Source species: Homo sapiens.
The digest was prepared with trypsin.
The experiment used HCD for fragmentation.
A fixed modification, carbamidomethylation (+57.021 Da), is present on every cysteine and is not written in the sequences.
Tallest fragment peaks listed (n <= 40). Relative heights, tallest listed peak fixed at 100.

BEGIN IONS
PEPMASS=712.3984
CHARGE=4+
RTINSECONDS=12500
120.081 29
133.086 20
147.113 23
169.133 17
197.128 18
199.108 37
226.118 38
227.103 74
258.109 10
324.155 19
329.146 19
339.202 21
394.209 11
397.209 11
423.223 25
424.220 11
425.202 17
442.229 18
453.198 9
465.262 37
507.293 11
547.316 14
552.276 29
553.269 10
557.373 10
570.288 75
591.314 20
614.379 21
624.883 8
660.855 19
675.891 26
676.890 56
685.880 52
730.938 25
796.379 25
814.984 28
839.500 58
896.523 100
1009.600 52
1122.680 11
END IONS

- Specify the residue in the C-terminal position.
  Lysine (K).

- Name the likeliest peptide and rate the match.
  QEALQPEPEPVPAPQLLLGPQGPSLIK
Conf.: confident, 99%
Alternative assignments: none close

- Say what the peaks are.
  y1 = 147.113, internal-PV-CO = 169.133, internal-PV = 197.128, internal-PE-CO = 199.108, internal-QP = 226.118, internal-PE = 227.103, b2 = 258.109, internal-PEP = 324.155, b3 = 329.146, internal-LQP = 339.202, internal-PAPQ = 394.209, internal-PEPV = 423.223, b4-H2O = 424.220, b4-NH3 = 425.202, b4 = 442.229, internal-PEPE = 453.198, internal-PAPQL = 507.293, b5-H2O = 552.276, b5-NH3 = 553.269, y5 = 557.373, b5 = 570.288, internal-PEPVPA = 591.314, y6 = 614.379, y14++ = 730.938, b7 = 796.379, y16++ = 814.984, y8 = 839.500, y9 = 896.523, y10 = 1009.600, y11 = 1122.680

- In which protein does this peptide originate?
  Myocardin-related transcription factor A (MRTFA, Q969V6), residues 625 to 651.

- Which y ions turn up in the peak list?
  y1, y5, y6, y8, y9, y10, y11, y14 and y16.